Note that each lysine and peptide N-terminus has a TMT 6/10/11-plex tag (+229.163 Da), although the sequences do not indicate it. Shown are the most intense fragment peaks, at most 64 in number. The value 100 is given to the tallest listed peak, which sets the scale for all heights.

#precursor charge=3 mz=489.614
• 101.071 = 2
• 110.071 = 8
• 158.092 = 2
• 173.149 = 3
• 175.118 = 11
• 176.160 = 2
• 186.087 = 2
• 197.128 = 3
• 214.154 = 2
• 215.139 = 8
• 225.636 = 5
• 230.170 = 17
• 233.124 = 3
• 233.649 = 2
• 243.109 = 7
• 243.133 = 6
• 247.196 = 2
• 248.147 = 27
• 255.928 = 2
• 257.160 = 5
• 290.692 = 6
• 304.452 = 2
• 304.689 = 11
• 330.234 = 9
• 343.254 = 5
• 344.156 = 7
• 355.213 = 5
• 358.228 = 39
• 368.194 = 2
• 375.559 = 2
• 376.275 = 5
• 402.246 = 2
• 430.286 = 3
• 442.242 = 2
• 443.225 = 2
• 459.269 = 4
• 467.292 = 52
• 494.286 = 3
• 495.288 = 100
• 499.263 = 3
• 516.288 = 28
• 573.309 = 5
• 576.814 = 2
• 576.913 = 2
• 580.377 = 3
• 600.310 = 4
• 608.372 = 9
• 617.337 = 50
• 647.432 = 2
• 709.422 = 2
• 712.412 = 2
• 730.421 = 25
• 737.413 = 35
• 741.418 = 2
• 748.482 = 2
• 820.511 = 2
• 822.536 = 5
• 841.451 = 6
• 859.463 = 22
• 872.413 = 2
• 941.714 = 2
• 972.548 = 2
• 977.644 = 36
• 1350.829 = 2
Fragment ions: 101.07 (imm. Q), 110.07 (imm. H), 158.09 (y1-NH3), 175.12 (y1), 186.09 (internal GQ), 197.13 (internal IT-H2O), 215.14 (internal IT), 230.17 (tag ion), 243.11 (internal GGQ), 243.13 (internal LE), 248.15 (b2++), 257.16 (y2-NH3), 304.69 (b3++), 330.23 (a1), 344.16 (internal TGGQ), 358.23 (b1), 402.25 (y3), 442.24 (y4-NH3), 459.27 (y4), 467.29 (a2), 495.29 (b2), 499.26 (y5-NH3), 516.29 (y5), 580.38 (a3), 600.31 (y6-NH3), 608.37 (b3), 617.34 (y6), 709.42 (a4), 712.41 (y7-H2O), 730.42 (y7), 737.41 (b4), 841.45 (y8-H2O), 859.46 (y8), 972.55 (y9)
Best match: QHLEITGGQVR
Confidence: high
Modifications: only the fixed ones; Formula: C60[13C]4H108N19[15N]O19; Monoisotopic mass: 1465.8204 Da; Intensity explained: 81%; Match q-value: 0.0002; Observed mass: 1465.820 Da

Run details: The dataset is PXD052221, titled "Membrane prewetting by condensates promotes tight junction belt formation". Source species: Canis lupus familiaris. Experimental condition: strain: MDCK-II. Proteins were subjected to digestion with trypsin. The instrument used was Orbitrap Fusion Lumos.